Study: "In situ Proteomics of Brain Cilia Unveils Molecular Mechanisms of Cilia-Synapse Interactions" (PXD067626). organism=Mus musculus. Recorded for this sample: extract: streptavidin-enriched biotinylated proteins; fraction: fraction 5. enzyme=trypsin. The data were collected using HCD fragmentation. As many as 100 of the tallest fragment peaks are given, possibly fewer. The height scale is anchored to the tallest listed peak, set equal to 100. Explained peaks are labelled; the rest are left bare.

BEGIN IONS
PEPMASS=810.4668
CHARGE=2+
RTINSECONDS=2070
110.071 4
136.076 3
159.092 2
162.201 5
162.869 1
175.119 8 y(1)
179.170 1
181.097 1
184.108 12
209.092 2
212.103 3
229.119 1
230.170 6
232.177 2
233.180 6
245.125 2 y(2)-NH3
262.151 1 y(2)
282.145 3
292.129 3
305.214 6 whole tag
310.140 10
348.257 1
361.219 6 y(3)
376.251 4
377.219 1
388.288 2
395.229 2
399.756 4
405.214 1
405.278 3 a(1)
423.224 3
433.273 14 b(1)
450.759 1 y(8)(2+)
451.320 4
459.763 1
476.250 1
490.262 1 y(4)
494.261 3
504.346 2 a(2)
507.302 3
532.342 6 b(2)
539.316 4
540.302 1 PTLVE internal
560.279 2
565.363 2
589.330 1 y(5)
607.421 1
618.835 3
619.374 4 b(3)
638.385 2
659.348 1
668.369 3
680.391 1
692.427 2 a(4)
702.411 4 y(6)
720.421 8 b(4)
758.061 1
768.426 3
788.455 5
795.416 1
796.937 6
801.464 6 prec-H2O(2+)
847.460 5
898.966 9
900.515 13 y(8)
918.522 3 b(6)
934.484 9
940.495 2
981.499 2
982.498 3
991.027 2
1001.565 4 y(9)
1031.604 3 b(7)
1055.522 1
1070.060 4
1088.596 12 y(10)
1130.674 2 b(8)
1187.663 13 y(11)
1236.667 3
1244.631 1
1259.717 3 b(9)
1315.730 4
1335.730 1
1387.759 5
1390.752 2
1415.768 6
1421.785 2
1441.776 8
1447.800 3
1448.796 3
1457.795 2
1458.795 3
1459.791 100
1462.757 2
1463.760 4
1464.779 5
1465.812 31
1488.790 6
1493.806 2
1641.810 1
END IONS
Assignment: (tmtpro)-QVSTPTLVEVSR
P(correct): 99%
Mods: a TMTpro tag on the N-terminus | Precursor mass error: -1.5 ppm | Bond coverage: 10 of 11 | Peptide ends: one end was not made by the enzyme | Residues whose order the peaks leave open: P5-T6